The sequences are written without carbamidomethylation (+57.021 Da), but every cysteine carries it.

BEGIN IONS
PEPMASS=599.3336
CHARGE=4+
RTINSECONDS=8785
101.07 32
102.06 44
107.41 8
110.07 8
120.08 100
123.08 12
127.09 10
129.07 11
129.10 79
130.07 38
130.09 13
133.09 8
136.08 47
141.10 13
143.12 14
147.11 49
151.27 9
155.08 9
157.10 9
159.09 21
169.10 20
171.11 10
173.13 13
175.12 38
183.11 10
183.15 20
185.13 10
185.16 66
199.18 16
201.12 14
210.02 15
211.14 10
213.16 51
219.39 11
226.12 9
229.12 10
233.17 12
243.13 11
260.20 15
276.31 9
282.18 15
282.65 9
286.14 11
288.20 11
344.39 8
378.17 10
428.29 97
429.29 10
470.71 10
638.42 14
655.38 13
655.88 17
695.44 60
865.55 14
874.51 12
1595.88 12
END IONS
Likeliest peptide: IVSWSQVGVEPSIM[Oxidation]GIGPIPAIK
Match probability: 0.90
Not ruled out: none close
Molecular formula: C110H180N26O31S; Monoisotopic mass: 2393.3029 Da; Precursor mass error: +1.0 ppm; Share of listed intensity explained: 50%; Protein: Acetyl-CoA acetyltransferase, cytosolic (ACAT2, Q9BWD1); Position in protein: 280-302; Taxon: Homo sapiens; Stretches of unproven order: I1-V2, S3-E10, P11-M14, G15-I16, P18-I19, P20-A21
What each peak is:
101.07,imm Q
102.06,imm E
129.10,y1-H2O
130.09,y1-NH3
147.11,y1
159.09,imm W
185.16,a2
213.16,b2
260.20,y2
282.18,b3-H2O
286.14,int(GVE)
428.29,y4
638.42,y6
655.38,y13++
655.88,y13++ isotope
695.44,y7
865.55,y9

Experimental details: The material is from Homo sapiens. Recorded for this sample: strain: primary erythroid progenitor (CFU-E) cells; material: whole cell lysate; clinical group: healthy donor; treatment: unstimulated, growth factor deprived; method: label-free LC-MS/MS, Q Exactive. Enzyme used for proteolysis: trypsin. Peptide fragmentation: HCD.